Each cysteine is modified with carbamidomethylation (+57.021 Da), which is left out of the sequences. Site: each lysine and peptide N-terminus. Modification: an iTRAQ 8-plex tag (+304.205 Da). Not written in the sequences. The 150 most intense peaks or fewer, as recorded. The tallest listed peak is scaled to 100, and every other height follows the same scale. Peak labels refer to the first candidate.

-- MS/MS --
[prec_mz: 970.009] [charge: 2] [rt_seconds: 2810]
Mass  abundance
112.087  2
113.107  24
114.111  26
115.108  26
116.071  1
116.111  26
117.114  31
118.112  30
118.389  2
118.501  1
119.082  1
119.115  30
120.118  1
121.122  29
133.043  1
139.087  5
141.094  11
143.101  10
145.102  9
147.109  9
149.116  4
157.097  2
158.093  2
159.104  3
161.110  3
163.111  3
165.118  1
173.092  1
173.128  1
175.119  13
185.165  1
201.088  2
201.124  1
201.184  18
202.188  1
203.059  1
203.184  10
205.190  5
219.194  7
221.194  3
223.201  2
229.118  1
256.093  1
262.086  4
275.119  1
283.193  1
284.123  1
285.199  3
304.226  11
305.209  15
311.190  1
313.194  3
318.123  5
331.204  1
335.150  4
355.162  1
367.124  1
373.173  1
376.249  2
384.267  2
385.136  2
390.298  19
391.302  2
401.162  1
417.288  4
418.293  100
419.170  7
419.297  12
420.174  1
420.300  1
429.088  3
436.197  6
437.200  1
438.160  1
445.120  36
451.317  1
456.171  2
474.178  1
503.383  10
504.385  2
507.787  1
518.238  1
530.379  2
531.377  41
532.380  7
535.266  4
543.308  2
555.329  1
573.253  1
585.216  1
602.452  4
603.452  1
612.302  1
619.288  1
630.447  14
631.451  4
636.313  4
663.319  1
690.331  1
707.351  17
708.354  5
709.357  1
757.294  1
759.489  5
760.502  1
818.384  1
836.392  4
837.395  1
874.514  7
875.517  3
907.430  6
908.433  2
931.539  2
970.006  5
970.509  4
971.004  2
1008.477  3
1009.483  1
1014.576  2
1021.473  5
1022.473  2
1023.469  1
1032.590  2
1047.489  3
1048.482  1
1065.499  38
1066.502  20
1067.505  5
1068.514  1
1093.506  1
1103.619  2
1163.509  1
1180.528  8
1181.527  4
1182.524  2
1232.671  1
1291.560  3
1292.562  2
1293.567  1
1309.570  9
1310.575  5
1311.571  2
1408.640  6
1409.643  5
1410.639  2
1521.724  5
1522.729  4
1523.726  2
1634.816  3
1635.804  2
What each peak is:
mz,ion
175.119,y1
335.150,y2
436.197,y3
535.266,y4
636.313,y5
707.351,y6
836.392,y7
907.430,y8
1008.477,y9
1065.499,y10
1180.528,y11
1309.570,y12
1408.640,y13
1521.724,y14
418.293,b1
531.377,b2
630.447,b3
759.489,b4
874.514,b5
931.539,b6
1032.590,b7
1103.619,b8
1232.671,b9
158.093,y1-NH3
318.123,y2-NH3
419.170,y3-NH3
518.238,y4-NH3
619.288,y5-NH3
690.331,y6-NH3
818.384,y7-H2O
1047.489,y10-H2O
1163.509,y11-NH3
1291.560,y12-H2O
1014.576,b7-H2O
390.298,a1
503.383,a2
602.452,a3
970.006,parent^2
173.092,TA internal
173.128,TV-CO internal
201.088,AE internal
201.124,TV internal
229.118,VE internal
262.086,TC internal
373.173,TAEA internal
401.162,VEDG internal
112.087,imm. R-NH3
133.043,imm. C(cam)
305.209,intact tag
113.107,reporter ion
114.111,reporter ion
115.108,reporter ion
116.111,reporter ion
117.114,reporter ion
118.112,reporter ion
119.115,reporter ion
120.118,reporter ion
121.122,reporter ion
391.302,a1+i
419.297,b1+i
420.174,y3-NH3+i
420.300,b1+2i
437.200,y3+i
504.385,a2+i
532.380,b2+i
603.452,a3+i
631.451,b3+i
708.354,y6+i
709.357,y6+2i
760.502,b4+i
837.395,y7+i
875.517,b5+i
908.433,y8+i
970.509,parent^2+i
971.004,parent^2+2i
1009.483,y9+i
1048.482,y10-H2O+i
1066.502,y10+i
1067.505,y10+2i
1068.514,y10+3i
1181.527,y11+i
1182.524,y11+2i
1292.562,y12-H2O+i
1293.567,y12-H2O+2i
1310.575,y12+i
1311.571,y12+2i
1409.643,y13+i
1410.639,y13+2i
1522.729,y14+i
1523.726,y14+2i
Proposed peptide: LLVEDGTAEATVTCR, 99%
Mods: only the fixed ones; Share of listed intensity explained: 77%; Backbone bonds with an ion: 14 of 14; Source protein: CST complex subunit CTC1 (Ctc1, A0A8I6AE77); Residues whose order the peaks leave open: none

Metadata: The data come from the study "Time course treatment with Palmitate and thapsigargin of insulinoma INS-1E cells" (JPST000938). Species of origin: Rattus rattus. Sample details: material: INS-1E insulinoma cells; strain: INS-1E. Protein digestion was performed with trypsin. Instrument: LTQ Orbitrap Velos, HCD.